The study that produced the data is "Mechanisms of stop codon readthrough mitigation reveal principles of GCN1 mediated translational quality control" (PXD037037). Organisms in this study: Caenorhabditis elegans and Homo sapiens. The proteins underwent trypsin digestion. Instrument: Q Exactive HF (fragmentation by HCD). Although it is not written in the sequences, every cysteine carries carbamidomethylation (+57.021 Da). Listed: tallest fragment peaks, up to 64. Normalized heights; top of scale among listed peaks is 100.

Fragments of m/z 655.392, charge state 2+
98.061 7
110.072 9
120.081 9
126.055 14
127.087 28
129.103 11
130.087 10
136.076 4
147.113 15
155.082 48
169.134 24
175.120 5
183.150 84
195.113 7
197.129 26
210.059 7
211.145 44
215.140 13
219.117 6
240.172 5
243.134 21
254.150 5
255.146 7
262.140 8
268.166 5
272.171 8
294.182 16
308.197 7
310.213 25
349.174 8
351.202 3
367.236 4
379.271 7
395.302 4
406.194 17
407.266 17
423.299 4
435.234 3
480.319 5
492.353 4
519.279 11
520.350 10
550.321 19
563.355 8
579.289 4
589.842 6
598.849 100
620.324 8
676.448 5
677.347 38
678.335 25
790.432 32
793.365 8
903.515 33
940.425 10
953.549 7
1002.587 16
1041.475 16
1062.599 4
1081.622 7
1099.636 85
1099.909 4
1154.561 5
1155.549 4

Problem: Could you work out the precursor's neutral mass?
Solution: Result 1308.769 Da; calc: (m/z − 1.00728) × 2.

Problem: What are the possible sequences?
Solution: LPPVLLGTLGSDK
ID confidence: 0.99

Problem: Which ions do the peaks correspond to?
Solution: y1-H2O = 129.103, y1-NH3 = 130.087, y1 = 147.113, internal-PV-CO = 169.134, a2 = 183.150, internal-PP = 195.113, internal-PV = 197.129, b2 = 211.145, internal-TL = 215.140, y2 = 262.140, internal-PPV = 294.182, b3 = 308.197, internal-PVL = 310.213, y3 = 349.174, a4 = 379.271, y4 = 406.194, b4 = 407.266, internal-PVLL = 423.299, internal-PVLLG = 480.319, a5 = 492.353, y5 = 519.279, b5 = 520.350, y11++ = 550.321, y12-H2O++ = 589.842, y12++ = 598.849, y6 = 620.324, y7 = 677.347, y8 = 790.432, y9 = 903.515, y10 = 1002.587, y11-H2O = 1081.622, y11 = 1099.636

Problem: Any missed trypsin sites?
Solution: None.

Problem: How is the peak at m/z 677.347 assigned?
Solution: m/z 677.347 is labelled y7, which refers to the last 7 residues (GTLGSDK), charge 1+.

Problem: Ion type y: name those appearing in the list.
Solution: y1, y2, y3, y4, y5, y6, y7, y8, y9, y10, y11 and y12.